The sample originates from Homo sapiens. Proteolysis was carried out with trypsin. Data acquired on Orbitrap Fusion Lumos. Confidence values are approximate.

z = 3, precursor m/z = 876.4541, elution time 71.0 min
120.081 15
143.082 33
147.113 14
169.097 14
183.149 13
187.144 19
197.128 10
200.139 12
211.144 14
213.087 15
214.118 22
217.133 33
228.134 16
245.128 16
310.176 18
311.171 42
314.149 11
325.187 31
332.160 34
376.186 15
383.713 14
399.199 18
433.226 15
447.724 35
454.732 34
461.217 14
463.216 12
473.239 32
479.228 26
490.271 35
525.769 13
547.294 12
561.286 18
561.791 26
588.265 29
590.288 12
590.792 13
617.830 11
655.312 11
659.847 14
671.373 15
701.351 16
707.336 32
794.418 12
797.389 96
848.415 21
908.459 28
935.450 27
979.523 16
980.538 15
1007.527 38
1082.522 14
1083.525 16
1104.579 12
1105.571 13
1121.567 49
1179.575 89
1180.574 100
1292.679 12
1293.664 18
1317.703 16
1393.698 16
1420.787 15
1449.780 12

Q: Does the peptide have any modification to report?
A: No, nothing to report.

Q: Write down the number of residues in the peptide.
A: Number of residues: 23.

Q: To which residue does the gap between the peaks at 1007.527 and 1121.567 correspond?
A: Delta = 114.040; match: asparagine (N) (residue mass 114.043).

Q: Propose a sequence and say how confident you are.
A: {"AAAPDRTNPLNITLPFSFIDYYK": "99%"}

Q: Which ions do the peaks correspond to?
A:
m/z 120.081: imm. F
m/z 143.082: b2
m/z 147.113: y1
m/z 169.097: internal AP
m/z 183.149: internal PL-CO
m/z 200.139: internal LN-CO
m/z 211.144: internal PL
m/z 213.087: internal PD
m/z 214.118: b3
m/z 217.133: internal PF-CO
m/z 228.134: internal LN
m/z 245.128: internal PF
m/z 310.176: y2
m/z 311.171: b4
m/z 314.149: internal PFS-H2O
m/z 325.187: internal NPL
m/z 332.160: internal PFS
m/z 376.186: internal FID
m/z 399.199: b8^2+
m/z 447.724: b9^2+
m/z 463.216: internal SFID
m/z 473.239: y3
m/z 479.228: internal PFSF
m/z 561.286: b11^2+
m/z 588.265: y4
m/z 590.288: y9^2+
m/z 590.792: y9^2+ 13C
m/z 617.830: b12^2+
m/z 659.847: b13-NH3^2+
m/z 701.351: y5
m/z 707.336: internal PFSFID
m/z 797.389: b8
m/z 848.415: y6
m/z 935.450: y7
m/z 1007.527: b10
m/z 1082.522: y8
m/z 1083.525: y8 13C
m/z 1121.567: b11
m/z 1179.575: y9
m/z 1180.574: y9 13C
m/z 1317.703: b13-H2O
m/z 1393.698: y11